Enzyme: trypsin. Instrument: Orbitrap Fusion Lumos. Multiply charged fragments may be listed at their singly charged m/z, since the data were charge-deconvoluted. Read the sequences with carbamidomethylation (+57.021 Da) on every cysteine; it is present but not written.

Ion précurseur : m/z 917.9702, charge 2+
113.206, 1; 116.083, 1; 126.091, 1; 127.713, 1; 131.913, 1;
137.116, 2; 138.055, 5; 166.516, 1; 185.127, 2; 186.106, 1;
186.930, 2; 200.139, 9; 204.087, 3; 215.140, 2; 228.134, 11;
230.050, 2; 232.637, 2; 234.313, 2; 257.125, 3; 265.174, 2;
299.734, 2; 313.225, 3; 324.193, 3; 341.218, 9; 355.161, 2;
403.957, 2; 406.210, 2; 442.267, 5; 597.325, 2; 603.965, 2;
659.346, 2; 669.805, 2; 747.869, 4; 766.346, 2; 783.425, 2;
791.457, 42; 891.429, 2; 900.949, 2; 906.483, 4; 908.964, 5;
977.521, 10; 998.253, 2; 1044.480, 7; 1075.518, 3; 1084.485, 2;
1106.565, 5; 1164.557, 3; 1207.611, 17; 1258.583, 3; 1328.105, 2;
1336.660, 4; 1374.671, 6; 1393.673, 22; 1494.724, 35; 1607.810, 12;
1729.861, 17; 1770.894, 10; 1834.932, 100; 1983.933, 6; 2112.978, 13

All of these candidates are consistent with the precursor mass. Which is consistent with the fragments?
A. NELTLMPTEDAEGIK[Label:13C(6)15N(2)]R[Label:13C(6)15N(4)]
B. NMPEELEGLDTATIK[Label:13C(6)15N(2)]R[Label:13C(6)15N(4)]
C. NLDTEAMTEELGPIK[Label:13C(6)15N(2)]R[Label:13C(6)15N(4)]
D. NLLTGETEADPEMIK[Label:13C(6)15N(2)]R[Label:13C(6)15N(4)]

The answer is NLLTGETEADPEMIK[Label:13C(6)15N(2)]R[Label:13C(6)15N(4)], option D. Count the b and y ions that match: 1 for A, 1 for B, 3 for C and 15 for D.

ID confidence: 0.99
Peak labels: y1 (185.13), a2 (200.14), int(LT) (215.14), b2 (228.13), a3 (313.23), b3-NH3 (324.19), b3 (341.22), b4 (442.27), y13(2+) (747.87), y6 (791.46), y7 (906.48), parent-H2O(2+) (908.96), y8 (977.52), b10 (1044.48), y9 (1106.57), y10 (1207.61), y11 (1336.66), y12 (1393.67), y13 (1494.72), y14 (1607.81), parent (1834.93)